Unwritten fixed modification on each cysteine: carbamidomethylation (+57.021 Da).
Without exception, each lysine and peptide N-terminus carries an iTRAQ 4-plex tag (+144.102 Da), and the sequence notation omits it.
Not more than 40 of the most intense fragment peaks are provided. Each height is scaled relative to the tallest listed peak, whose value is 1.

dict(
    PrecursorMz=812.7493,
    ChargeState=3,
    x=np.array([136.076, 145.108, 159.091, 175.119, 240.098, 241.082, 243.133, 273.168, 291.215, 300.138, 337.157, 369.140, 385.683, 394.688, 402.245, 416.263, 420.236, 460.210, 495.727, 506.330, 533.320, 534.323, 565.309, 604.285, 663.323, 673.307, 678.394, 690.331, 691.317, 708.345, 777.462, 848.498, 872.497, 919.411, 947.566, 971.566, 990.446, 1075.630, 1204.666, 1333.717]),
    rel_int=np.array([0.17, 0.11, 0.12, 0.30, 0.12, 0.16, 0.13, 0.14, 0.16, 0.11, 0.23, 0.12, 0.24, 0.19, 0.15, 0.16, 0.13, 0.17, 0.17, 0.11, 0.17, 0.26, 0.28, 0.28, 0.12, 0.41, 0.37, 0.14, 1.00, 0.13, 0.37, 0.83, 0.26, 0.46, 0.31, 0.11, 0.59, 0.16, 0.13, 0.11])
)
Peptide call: QGQ[Ammonia-loss]YSPMAIEEQVAVIYAGVR [65%]; alternatively none of these [35%]
Assigned peaks:
ion	m/z
immonium Y	136.076
tag ion	145.108
y1	175.119
int(IE)	243.133
b1	273.168
int(PMA)	300.138
y4	402.245
y5	565.309
b4	604.285
a5	663.323
b5-H2O	673.307
y6	678.394
b5	691.317
y7	777.462
y8	848.498
b7	919.411
y9	947.566
b8	990.446
y10	1075.630
y11	1204.666
y12	1333.717

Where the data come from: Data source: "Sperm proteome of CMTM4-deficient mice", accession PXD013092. The sample under study is from Mus musculus. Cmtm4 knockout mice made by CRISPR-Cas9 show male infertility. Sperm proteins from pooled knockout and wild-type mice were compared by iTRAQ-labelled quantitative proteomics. Sample conditions: material: sperm; itraq mix: Cmtm4 knockout and wild type. The enzyme used for digestion was trypsin. Data acquired on Q Exactive.